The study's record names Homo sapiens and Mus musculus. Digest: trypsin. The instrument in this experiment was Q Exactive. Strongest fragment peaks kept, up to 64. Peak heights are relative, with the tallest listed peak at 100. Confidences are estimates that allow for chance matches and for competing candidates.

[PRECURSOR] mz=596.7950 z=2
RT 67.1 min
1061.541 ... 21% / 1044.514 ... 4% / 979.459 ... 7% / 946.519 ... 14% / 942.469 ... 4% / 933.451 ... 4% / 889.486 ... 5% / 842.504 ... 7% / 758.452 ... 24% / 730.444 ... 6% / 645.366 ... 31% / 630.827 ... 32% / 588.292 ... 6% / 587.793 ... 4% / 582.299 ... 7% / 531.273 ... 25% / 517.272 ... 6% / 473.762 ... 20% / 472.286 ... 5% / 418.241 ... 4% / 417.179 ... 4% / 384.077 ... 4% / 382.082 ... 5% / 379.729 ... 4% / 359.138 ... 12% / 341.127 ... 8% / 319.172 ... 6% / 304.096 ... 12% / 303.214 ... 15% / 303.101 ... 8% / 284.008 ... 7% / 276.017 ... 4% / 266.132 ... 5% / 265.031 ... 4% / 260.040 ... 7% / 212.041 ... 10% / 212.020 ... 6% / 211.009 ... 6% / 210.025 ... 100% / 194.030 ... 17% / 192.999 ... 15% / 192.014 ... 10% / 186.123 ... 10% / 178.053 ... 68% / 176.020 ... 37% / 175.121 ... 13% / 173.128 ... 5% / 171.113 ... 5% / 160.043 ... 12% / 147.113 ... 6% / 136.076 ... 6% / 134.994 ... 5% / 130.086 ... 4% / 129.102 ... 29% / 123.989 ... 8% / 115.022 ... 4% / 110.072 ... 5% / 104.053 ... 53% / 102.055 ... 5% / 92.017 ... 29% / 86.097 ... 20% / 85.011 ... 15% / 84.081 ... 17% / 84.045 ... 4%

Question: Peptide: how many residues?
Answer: Peptide length = 10 residues.

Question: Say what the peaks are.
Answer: 147.113: y1 +K; 303.214: y2 +R; 418.241: y3 +D; 645.366: y5 +LN; 758.452: y6 +L; 379.729: y6 2+; 889.486: y7 +M; 946.519: y8 +G; 473.762: y8 2+; 1061.541: y9 +N[Deamidated]; 531.273: y9 2+; 304.096: b3 +MN[Deamidated]G; 129.102: y1-H2O; 130.086: y1-NH3; 1044.514: y9-NH3; 587.793: p-H2O 2+; 417.179: int(N[Deamidated]GML); 84.081: immonium K-NH3; 86.097: immonium L/I; 104.053: immonium M

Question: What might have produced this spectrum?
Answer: MN[Deamidated]GMLLNDRK (very strong)

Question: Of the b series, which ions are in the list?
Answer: b3.

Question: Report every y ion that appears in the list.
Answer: y1, y2, y3, y5, y6, y7, y8 and y9.

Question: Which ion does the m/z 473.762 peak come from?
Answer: The signal at m/z 473.762 is annotated y8 2+: the last 8 residues (GMLLNDRK), charge 2+.